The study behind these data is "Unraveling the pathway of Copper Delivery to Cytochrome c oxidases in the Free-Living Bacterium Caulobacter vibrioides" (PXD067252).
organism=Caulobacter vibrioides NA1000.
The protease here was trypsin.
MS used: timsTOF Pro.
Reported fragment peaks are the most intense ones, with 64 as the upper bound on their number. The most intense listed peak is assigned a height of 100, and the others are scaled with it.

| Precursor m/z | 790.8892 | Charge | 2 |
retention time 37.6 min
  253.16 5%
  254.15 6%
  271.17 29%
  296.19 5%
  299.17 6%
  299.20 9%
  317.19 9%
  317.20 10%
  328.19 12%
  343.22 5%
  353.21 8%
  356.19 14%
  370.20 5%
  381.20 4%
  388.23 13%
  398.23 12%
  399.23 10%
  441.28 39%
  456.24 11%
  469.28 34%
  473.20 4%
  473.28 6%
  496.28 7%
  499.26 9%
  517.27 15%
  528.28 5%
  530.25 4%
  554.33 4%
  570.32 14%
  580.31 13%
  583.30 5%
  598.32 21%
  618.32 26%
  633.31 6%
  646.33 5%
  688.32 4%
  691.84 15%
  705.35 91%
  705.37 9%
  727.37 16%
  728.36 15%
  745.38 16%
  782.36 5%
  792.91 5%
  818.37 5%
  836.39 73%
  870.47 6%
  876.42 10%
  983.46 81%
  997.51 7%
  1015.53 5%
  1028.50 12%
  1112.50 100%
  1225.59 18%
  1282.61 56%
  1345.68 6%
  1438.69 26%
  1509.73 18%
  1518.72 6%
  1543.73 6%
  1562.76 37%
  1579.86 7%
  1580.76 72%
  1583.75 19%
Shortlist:
  AAGVGLEFMSTEAAAR - firm, 99%
Chemical formula: C67H109N19O23S | Monoisotopic mass: 1579.7664 Da | Precursor error: -1.6 ppm | Share of listed intensity explained: 69% | Backbone bonds with an ion: 12 of 15 | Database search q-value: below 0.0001 | Taxon: Caulobacter vibrioides | Observed mass: 1579.764 Da
Fragment assignments:
317.20: y_3
388.23: y_4
517.27: y_5
618.32: y_6
705.35: y_7
836.39: y_8
983.46: y_9
1112.50: y_10
1225.59: y_11
1282.61: y_12
1438.69: y_14
1509.73: y_15
299.17: b_4
356.19: b_5
469.28: b_6
598.32: b_7
745.38: b_8
876.42: b_9
499.26: y_5-H2O
688.32: y_7-NH3
818.37: y_8-H2O
580.31: b_7-H2O
727.37: b_8-H2O
271.17: a_4
328.19: a_5
441.28: a_6
570.32: a_7
399.23: int. VGLE